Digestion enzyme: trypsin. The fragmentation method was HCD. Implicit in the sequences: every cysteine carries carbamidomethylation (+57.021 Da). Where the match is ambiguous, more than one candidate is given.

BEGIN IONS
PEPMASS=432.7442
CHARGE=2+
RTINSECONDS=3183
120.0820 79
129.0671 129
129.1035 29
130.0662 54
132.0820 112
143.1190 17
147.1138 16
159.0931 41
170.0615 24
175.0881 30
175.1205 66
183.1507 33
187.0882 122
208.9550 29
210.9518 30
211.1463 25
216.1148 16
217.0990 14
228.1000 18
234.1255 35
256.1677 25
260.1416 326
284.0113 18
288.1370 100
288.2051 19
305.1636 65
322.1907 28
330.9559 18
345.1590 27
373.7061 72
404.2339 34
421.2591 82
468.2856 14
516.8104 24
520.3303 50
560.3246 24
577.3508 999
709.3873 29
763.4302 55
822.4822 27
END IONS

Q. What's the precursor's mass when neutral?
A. The value is 863.474 Da, the product of (m/z − 1.00728) and 2.

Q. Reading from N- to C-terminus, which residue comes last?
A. It is arginine (R).

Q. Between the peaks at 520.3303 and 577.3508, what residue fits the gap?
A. Here the gap is 57.0205, a match for glycine (G) with its residue mass of 57.0215.

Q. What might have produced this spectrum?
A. {"TWGVVFR": "confident, 99%"}

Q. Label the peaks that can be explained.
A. imm F = 120.08, imm W = 159.09, y1+ = 175.12, int GVV = 256.17, a2+ = 260.14, b2+ = 288.14, y2-NH3+ = 305.16, y2+ = 322.19, b3+ = 345.16, y6-NH3++ = 373.71, y3-NH3+ = 404.23, y3+ = 421.26, y4+ = 520.33, y5-NH3+ = 560.32, y5+ = 577.35, y6+ = 763.43

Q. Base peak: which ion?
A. mz=577.3508; ion=y5+; description=the last 5 residues (GVVFR), charge 1+